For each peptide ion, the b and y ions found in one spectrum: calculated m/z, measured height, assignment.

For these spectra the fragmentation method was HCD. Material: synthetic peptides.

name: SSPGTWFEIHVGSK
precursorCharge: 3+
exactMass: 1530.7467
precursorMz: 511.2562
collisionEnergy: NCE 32
peaks:
  147.113: 182  # y1+
  175.071: 582  # b2+
  234.145: 109  # y2+
  264.150: 291  # y5++
  291.166: 454  # y3+
  320.692: 273  # y6++
  390.235: 527  # y4+
  458.748: 182  # y8++
  527.294: 654  # y5+
  551.788: 309  # y9++
  602.311: 182  # y10++
  630.822: 363  # y11++
  640.378: 509  # y6+
  679.349: 545  # y12++
  769.420: 690  # y7+
  916.489: 999  # y8+
  1102.568: 273  # y9+
  1203.616: 109  # y10+
  1260.637: 145  # y11+

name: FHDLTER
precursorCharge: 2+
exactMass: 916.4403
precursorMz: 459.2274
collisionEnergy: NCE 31
peaks:
  175.119: 180  # y1+
  285.135: 480  # b2+
  304.162: 20  # y2+
  385.693: 979  # y6++
  400.162: 110  # b3+
  405.209: 100  # y3+
  518.293: 410  # y4+
  633.320: 999  # y5+
  770.379: 80  # y6+

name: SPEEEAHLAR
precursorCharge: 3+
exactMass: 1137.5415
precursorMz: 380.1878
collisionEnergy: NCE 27
peaks:
  175.119: 207  # y1+
  185.092: 241  # b2+
  246.156: 413  # y2+
  248.653: 413  # y4++
  284.172: 448  # y5++
  314.135: 34  # b3+
  348.693: 172  # y6++
  359.240: 999  # y3+
  413.214: 379  # y7++
  477.736: 792  # y8++
  496.299: 482  # y4+
  526.262: 448  # y9++
  567.336: 379  # y5+
  696.379: 310  # y6+
  825.421: 207  # y7+
  954.464: 138  # y8+

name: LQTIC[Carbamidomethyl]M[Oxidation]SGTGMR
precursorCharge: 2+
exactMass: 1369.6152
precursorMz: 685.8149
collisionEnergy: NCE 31
peaks:
  175.119: 260  # y1+
  242.150: 999  # b2+
  343.198: 290  # b3+
  363.181: 130  # y3+
  458.178: 210  # y8++
  521.250: 240  # y5+
  608.282: 290  # y6+
  629.273: 120  # y11++
  755.317: 230  # y7+
  915.348: 949  # y8+
  1028.432: 390  # y9+
  1065.470: 859  # b10+
  1129.480: 959  # y10+

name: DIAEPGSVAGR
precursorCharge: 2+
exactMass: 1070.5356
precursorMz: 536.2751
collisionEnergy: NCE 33
peaks:
  175.119: 30  # y1+
  229.118: 320  # b2+
  232.140: 20  # y2+
  300.155: 190  # b3+
  303.178: 40  # y3+
  322.180: 150  # y7++
  402.246: 20  # y4+
  429.198: 20  # b4+
  489.278: 20  # y5+
  546.299: 80  # y6+
  643.352: 999  # y7+
  772.395: 100  # y8+
  843.432: 260  # y9+

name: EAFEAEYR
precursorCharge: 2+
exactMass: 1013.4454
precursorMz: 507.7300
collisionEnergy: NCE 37
peaks:
  175.119: 310  # y1+
  201.087: 260  # b2+
  338.182: 500  # y2+
  348.155: 80  # b3+
  467.225: 260  # y3+
  477.198: 20  # b4+
  538.262: 999  # y4+
  667.305: 629  # y5+
  814.373: 330  # y6+
  885.410: 50  # y7+

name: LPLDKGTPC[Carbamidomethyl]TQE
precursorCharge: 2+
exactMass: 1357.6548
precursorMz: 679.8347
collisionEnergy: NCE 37
peaks:
  148.060: 190  # y1+
  211.144: 789  # b2+
  276.119: 340  # y2+
  324.228: 110  # b3+
  363.213: 20  # b7++
  377.167: 240  # y3+
  411.740: 30  # b8++
  439.255: 270  # b4+
  491.755: 50  # b9++
  537.197: 100  # y4+
  542.279: 30  # b10++
  567.350: 210  # b5+
  624.372: 170  # b6+
  634.250: 999  # y5+
  725.419: 480  # b7+
  735.298: 50  # y6+
  822.472: 40  # b8+
  920.414: 90  # y8+
  982.503: 130  # b9+
  1035.441: 180  # y9+
  1083.550: 90  # b10+
  1148.525: 220  # y10+
  1245.578: 130  # y11+

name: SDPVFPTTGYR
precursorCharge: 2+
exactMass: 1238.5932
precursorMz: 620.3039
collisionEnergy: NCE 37
peaks:
  175.119: 120  # y1+
  203.066: 60  # b2+
  300.119: 160  # b3+
  347.680: 100  # y6++
  399.187: 70  # b4+
  421.214: 50  # y7++
  496.251: 40  # y4+
  546.256: 50  # b5+
  597.299: 100  # y5+
  694.352: 999  # y6+
  841.420: 709  # y7+
  940.489: 140  # y8+
  1037.542: 110  # y9+

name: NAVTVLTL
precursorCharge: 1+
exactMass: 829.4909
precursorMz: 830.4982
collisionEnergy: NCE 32
peaks:
  186.087: 477  # b2+
  233.150: 204  # y2+
  285.156: 999  # b3+
  346.234: 91  # y3+
  386.203: 749  # b4+
  485.272: 204  # b5+
  598.356: 114  # b6+
  699.404: 45  # b7+

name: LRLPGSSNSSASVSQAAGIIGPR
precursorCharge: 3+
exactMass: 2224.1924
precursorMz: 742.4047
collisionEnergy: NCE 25
peaks:
  175.119: 30  # y1+
  270.192: 40  # b2+
  272.172: 100  # y2+
  329.193: 609  # y3+
  383.277: 100  # b3+
  413.233: 20  # b8++
  441.761: 20  # y9++
  442.277: 360  # y4+
  456.749: 70  # b9++
  485.277: 130  # y10++
  500.265: 50  # b10++
  534.812: 30  # y11++
  535.783: 130  # b11++
  555.361: 120  # y5+
  578.328: 20  # y12++
  579.299: 280  # b12++
  612.383: 779  # y6+
  624.383: 40  # b6+
  628.833: 280  # b13++
  672.349: 290  # b14++
  683.420: 999  # y7+
  711.415: 30  # b7+
  736.379: 450  # b15++
  754.457: 789  # y8+
  757.900: 50  # y16++
  771.897: 629  # b16++
  801.416: 30  # y17++
  807.416: 300  # b17++
  825.458: 50  # b8+
  835.926: 180  # b18++
  882.516: 420  # y9+
  892.469: 230  # b19++
  912.490: 60  # b9+
  921.969: 30  # y20++
  949.010: 110  # b20++
  969.548: 989  # y10+
  977.521: 30  # b21++
  978.511: 30  # y21++
  999.522: 120  # b10+
  1068.616: 150  # y11+
  1070.559: 150  # b11+
  1155.648: 160  # y12+
  1157.591: 120  # b12+
  1226.685: 30  # y13+
  1256.659: 210  # b13+
  1313.717: 20  # y14+
  1343.691: 60  # b14+